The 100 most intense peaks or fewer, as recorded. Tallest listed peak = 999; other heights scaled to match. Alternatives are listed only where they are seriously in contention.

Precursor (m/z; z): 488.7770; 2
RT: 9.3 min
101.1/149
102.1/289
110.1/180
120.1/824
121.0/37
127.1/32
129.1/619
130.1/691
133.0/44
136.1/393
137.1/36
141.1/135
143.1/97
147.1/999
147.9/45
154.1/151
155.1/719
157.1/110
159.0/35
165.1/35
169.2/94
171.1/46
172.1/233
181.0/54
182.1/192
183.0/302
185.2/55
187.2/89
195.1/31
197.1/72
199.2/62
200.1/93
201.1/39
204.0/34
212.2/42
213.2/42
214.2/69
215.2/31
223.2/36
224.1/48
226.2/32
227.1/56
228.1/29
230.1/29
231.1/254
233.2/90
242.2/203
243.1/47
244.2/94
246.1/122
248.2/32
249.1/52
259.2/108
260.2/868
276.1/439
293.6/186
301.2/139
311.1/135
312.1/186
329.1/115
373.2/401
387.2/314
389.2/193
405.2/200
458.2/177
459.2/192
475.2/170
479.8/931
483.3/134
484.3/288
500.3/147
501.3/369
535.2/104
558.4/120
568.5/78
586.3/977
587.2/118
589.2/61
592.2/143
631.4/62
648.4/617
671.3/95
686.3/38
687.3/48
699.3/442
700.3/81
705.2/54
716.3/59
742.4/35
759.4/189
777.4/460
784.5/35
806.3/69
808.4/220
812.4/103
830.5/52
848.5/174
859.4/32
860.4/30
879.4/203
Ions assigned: 101.1 = a1, 120.1 = imm(F), 129.1 = y1-H2O, 130.1 = y1-NH3, 147.1 = y1, 172.1 = a2, 182.1 = b2-H2O, 183.0 = b2-NH3, 200.1 = b2, 260.2 = y2, 311.1 = b3-H2O, 312.1 = b3-NH3, 329.1 = b3, 373.2 = y3, 389.2 = y6++, 458.2 = b4-H2O, 459.2 = b4-NH3, 479.8 = p-H2O++, 501.3 = y4, 631.4 = y5-NH3, 648.4 = y5, 699.3 = b6-H2O, 759.4 = y6-H2O, 777.4 = y6, 812.4 = b7-H2O, 848.5 = y7
Best hit: QAEFQILK
P(correct): 0.99
Elemental formula: C45H73N11O13
Calculated mass: 975.5389 Da
Matched intensity: 52%
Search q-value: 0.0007

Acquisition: Proteins were cut into peptides with trypsin. Instrument = Orbitrap Fusion Lumos. The fragment scans are low resolution (about ±0.5 m/z).